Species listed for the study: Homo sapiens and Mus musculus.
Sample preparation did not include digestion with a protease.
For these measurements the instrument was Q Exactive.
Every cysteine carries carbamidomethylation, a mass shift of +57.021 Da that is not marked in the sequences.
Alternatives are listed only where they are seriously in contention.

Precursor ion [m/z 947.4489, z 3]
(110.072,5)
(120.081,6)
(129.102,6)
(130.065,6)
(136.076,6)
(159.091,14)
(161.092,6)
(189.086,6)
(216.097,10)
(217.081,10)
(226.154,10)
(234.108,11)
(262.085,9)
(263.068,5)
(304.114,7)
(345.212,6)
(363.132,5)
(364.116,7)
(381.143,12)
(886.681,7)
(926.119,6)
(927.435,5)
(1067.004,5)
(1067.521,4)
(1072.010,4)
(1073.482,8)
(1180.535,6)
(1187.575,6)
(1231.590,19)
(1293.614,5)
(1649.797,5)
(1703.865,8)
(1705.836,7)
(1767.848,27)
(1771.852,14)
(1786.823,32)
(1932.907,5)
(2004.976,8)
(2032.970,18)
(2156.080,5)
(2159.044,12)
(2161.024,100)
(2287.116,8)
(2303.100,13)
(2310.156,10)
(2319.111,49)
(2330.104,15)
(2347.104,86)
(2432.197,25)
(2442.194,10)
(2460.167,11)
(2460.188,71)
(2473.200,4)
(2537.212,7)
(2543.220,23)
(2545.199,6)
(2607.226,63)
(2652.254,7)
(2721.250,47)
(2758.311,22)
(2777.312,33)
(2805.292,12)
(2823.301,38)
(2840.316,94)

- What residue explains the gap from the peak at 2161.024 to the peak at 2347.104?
  The step is 186.080; tryptophan (W) has residue mass 186.079 and matches it.

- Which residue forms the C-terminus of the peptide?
  Threonine, written T.

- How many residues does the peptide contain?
  23 amino acid residues.

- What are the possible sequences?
  TSDYSKYLDSRRAQDFVQWLM(ox)NT (almost certain, 99%)

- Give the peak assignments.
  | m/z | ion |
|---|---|
| 234.108 | y2 |
| 381.143 | y3 |
| 1767.848 | y14 |
| 2159.044 | y17 |
| 2287.116 | y18 |
| 1187.575 | y19²⁺ |
| 2537.212 | y20 |
| 2652.254 | y21 |
| 189.086 | b2 |
| 304.114 | b3 |
| 1073.482 | b9 |
| 1786.823 | b15 |
| 2032.970 | b17 |
| 2161.024 | b18 |
| 2347.104 | b19 |
| 2460.188 | b20 |
| 2607.226 | b21 |
| 2721.250 | b22 |
| 216.097 | y2-H2O |
| 217.081 | y2-NH3 |
| 363.132 | y3-H2O |
| 364.116 | y3-NH3 |
| 1703.865 | y14-CH4SO |
| 2310.156 | y19-CH4SO |
| 1072.010 | b18-H2O²⁺ |
| 2330.104 | b19-NH3 |
| 2442.194 | b20-H2O |
| 2543.220 | b21-CH4SO |
| 161.092 | a2 |
| 2004.976 | a17 |
| 2319.111 | a19 |
| 2432.197 | a20 |
| 926.119 | precursor-CH4SO³⁺ |
| 2840.316 | precursor |
| 262.085 | internal-M(ox)N |
| 120.081 | imm(F) |
| 136.076 | imm(Y) |
| 159.091 | imm(W) |

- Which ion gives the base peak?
  The peak at m/z 2161.024 belongs to b18, i.e. the first 18 residues (TSDYSKYLDSRRAQDFVQ), charge 1+.

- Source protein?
  Pro-glucagon (GCG, P01275, Homo sapiens), residues 59 to 81; the same sequence is also encoded elsewhere (other genes: 1).